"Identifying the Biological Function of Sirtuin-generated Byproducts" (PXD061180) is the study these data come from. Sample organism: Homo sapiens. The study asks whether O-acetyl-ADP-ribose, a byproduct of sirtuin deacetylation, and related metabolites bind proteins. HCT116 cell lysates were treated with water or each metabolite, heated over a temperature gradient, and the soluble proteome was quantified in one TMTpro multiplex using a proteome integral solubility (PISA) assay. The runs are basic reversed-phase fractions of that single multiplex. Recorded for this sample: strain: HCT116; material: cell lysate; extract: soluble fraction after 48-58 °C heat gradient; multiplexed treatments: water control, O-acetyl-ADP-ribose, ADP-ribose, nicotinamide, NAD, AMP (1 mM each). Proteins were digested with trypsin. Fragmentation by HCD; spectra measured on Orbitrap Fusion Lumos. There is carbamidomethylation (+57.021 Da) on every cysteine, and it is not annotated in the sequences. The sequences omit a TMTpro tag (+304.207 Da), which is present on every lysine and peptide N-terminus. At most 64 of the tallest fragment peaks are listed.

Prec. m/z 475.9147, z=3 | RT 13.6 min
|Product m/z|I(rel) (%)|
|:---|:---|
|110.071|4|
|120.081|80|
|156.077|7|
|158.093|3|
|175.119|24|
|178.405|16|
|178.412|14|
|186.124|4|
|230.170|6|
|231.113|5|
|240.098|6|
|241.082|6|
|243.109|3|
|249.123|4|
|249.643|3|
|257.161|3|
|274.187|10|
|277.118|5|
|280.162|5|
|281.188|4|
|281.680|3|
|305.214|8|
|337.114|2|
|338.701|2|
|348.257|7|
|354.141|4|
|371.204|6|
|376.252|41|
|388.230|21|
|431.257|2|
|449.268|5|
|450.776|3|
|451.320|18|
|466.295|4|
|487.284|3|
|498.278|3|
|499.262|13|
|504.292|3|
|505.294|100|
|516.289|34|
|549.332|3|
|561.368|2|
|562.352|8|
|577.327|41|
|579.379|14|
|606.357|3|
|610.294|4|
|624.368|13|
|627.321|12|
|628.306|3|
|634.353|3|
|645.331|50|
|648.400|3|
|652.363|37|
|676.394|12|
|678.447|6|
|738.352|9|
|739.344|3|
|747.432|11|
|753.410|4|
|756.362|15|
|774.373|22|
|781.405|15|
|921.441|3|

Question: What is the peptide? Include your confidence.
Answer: AEFEEQNVR 99%

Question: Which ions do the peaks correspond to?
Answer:
175.119	y1+
274.187	y2+
388.230	y3+
516.289	y4+
645.331	y5+
774.373	y6+
921.441	y7+
376.252	b1+
505.294	b2+
652.363	b3+
781.405	b4+
158.093	y1-NH3+
257.161	y2-NH3+
371.204	y3-NH3+
498.278	y4-H2O+
499.262	y4-NH3+
627.321	y5-H2O+
628.306	y5-NH3+
756.362	y6-H2O+
487.284	b2-H2O+
634.353	b3-H2O+
348.257	a1+
624.368	a3+
753.410	a4+
243.109	internal QN
249.123	internal EF-CO
277.118	internal EF
120.081	immonium F
305.214	intact tag

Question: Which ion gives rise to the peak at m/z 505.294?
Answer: You are looking at b2+ at m/z 505.294, which corresponds to the first 2 residues (AE), charge 1+.

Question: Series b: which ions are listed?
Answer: b1, b2, b3 and b4.

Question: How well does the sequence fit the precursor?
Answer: The error is +0.2 ppm, given a calculated m/z of 475.9146.